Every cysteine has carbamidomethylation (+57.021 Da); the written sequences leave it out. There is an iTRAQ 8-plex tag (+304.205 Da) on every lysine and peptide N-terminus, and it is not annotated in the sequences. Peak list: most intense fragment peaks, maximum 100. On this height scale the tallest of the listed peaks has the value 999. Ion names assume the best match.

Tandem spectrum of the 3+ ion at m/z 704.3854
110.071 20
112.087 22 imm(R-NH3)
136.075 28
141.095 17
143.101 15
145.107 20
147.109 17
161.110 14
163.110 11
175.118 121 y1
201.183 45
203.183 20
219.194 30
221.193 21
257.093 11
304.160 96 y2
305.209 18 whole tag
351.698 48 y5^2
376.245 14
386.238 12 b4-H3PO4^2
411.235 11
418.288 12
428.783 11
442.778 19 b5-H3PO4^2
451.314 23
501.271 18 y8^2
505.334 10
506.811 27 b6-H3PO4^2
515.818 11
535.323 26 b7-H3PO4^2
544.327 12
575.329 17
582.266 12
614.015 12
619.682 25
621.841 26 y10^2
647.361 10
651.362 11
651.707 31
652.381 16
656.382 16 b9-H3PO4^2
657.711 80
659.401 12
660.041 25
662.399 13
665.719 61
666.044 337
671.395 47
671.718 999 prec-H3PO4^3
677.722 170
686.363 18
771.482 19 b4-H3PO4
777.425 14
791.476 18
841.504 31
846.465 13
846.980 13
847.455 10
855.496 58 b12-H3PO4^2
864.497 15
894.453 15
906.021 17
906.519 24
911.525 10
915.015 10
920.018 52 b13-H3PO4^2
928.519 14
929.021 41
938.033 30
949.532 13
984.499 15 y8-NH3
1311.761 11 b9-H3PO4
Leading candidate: RLQS(+79.97)LQGLELREER
Probability correct: 0.90
Modifications: phosphorylation on S4
Error: +6.7 ppm
Share of listed intensity explained: 51%
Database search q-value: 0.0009
From protein: Uncharacterized protein (PHATRDRAFT_47218, B7G2W1)
Location: 603-616

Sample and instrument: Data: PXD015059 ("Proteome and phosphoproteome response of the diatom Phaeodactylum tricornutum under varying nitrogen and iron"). Species sampled: Phaeodactylum tricornutum. Sample details: material: cells. Proteins were digested with trypsin. MS used: LTQ Orbitrap Velos.